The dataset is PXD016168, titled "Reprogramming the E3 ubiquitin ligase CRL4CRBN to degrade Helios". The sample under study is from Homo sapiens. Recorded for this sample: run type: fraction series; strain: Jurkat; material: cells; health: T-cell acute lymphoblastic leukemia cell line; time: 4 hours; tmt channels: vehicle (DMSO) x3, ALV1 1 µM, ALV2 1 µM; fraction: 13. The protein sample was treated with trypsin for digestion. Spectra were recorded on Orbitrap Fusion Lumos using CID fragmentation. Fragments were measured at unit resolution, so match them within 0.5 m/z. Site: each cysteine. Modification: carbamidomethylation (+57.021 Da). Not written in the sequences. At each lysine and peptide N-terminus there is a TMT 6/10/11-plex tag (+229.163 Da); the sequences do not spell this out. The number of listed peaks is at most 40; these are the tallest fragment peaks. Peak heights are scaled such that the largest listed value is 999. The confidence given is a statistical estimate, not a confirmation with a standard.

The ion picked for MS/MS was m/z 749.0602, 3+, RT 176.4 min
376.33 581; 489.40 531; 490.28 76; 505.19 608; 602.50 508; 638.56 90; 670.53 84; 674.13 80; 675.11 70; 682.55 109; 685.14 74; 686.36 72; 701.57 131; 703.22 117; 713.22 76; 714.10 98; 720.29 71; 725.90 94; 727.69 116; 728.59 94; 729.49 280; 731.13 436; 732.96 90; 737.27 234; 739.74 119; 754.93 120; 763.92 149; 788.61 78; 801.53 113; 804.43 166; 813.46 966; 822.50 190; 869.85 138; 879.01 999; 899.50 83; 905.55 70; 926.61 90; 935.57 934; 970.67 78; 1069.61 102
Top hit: DYGEFEVDDGTSVLLK (almost certain)
Calculated monoisotopic mass: 2244.1567 Da; Error: +0.9 ppm; Intensity explained: 66%; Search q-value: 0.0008; Source protein: DNA replication complex GINS protein PSF1 (GINS1, Q14691); Location: 155-170; Species: Homo sapiens; Order taken from the database: D1-F5, D8-T11
Ions assigned:
- 376.33: y1
- 489.40: y2
- 602.50: y3
- 638.56: y10++
- 701.57: y4
- 703.22: y11++
- 720.29: b11-H2O++
- 729.49: b11++
- 763.92: b12-H2O++
- 788.61: y5
- 813.46: b13-H2O++ or a5
- 822.50: b13++
- 869.85: y14++ or b14-H2O++
- 879.01: b14++
- 926.61: b15-H2O++
- 935.57: b15++
- 970.67: b6
- 1069.61: b7